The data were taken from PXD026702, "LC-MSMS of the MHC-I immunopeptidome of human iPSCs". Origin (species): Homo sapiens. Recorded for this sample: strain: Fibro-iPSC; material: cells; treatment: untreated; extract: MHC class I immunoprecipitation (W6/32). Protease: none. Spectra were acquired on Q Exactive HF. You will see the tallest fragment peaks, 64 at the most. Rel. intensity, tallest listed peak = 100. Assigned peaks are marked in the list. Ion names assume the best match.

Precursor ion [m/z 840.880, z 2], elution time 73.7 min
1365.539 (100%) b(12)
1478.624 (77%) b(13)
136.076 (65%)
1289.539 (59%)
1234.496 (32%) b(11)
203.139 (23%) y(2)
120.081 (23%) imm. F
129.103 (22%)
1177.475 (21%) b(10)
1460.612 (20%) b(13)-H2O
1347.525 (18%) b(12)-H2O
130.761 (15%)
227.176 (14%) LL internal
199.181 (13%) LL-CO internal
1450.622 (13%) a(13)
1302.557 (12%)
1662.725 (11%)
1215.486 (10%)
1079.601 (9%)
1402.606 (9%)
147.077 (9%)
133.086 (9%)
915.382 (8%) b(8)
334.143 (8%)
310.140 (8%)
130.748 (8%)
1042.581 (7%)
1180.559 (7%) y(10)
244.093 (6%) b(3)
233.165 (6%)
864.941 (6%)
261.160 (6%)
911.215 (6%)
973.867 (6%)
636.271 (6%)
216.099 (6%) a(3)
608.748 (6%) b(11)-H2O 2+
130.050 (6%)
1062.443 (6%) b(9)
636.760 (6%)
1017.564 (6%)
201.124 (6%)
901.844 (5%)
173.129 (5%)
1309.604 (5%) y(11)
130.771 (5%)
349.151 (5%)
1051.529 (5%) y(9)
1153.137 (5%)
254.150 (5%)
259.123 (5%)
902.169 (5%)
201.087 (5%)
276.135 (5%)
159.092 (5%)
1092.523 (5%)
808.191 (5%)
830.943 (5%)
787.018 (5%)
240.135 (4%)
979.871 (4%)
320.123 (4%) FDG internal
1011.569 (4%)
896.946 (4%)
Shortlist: {"GGEQEEERFDGMLLA": "99%"}
Elemental formula: C70H109N19O27S
Calculated monoisotopic mass: 1679.7461 Da
Backbone bonds with an ion: 10 of 14
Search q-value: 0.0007
Protein: Nuclear migration protein nudC (NUDC, Q9Y266)